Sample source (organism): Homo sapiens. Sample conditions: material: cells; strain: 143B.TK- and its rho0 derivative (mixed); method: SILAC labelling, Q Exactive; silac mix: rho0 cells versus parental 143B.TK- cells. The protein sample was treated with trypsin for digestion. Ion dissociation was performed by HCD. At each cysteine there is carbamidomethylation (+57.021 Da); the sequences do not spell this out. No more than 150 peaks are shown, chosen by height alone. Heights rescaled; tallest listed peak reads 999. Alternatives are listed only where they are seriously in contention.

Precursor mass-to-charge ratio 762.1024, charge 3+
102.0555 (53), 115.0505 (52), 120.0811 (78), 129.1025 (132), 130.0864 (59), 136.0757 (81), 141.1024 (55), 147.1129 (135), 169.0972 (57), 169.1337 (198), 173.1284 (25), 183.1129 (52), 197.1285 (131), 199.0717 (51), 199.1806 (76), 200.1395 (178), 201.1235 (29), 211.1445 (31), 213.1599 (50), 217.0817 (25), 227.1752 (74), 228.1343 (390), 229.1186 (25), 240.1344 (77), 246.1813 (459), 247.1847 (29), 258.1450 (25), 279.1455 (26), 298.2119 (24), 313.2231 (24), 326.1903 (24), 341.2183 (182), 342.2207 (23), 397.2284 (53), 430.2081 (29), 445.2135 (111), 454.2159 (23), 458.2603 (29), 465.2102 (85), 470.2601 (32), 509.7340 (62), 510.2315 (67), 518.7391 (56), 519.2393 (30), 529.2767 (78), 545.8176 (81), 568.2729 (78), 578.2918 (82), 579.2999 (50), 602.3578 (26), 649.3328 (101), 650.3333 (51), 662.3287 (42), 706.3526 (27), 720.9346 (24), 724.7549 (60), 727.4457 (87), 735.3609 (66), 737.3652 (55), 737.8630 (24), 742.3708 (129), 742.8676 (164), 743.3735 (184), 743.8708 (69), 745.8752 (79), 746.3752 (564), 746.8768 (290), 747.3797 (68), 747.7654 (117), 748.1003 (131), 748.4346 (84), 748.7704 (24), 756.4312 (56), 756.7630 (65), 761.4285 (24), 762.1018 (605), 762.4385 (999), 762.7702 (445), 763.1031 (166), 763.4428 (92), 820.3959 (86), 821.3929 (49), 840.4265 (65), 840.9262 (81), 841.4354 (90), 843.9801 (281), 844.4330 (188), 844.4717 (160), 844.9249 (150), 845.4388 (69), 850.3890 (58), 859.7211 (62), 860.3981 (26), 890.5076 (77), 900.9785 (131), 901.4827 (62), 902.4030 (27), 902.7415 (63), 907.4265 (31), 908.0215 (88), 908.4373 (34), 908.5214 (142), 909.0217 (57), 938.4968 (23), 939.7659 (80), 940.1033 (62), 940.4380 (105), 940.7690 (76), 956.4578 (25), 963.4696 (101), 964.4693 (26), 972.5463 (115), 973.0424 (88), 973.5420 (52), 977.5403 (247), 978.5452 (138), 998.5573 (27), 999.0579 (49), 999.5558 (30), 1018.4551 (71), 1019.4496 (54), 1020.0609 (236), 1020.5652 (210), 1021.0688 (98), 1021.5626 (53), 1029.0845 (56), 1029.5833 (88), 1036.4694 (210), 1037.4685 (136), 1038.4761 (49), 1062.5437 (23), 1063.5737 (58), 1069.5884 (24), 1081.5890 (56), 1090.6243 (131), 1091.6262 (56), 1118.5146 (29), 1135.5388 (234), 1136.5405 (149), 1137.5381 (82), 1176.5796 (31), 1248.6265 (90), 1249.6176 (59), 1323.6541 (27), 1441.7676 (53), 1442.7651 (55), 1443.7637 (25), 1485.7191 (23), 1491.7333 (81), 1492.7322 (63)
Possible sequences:
1. [Carbamyl]-ALLEKPGELSLLSYIRPDVK 99%
Species: Homo sapiens | Order not fixed by the main ion series: P6-S10, I15-R16, P17-D18
Ions assigned:
  102.06 imm(E)
  115.05 b1
  129.10 y1-H2O
  130.09 y1-NH3
  136.08 imm(Y)
  147.11 y1
  200.14 a2
  228.13 b2
  246.18 y2
  247.18 y2 isotope
  313.22 a3
  341.22 b3
  342.22 b3 isotope
  458.26 y4
  470.26 b4
  545.82 y9++
  602.36 y10++
  727.45 y6
  756.43 prec-NH3+++
  756.76 prec-NH3+++ isotope
  762.10 prec+++
  762.44 prec+++ isotope
  762.77 prec+++ 2nd isotope
  763.10 prec+++ 3rd isotope
  843.98 y15++
  890.51 y7
  908.02 y16++
  908.52 y16++ isotope
  909.02 y16++ 2nd isotope
  972.55 y17++
  973.04 y17++ isotope
  973.54 y17++ 2nd isotope
  977.54 y8
  978.55 y8 isotope
  1020.06 b18++
  1020.57 b18++ isotope
  1021.07 b18++ 2nd isotope
  1021.56 b18++ 3rd isotope
  1029.08 y18++
  1029.58 y18++ isotope
  1063.57 b10-H2O
  1069.59 b19++
  1081.59 b10
  1090.62 y9
  1091.63 y9 isotope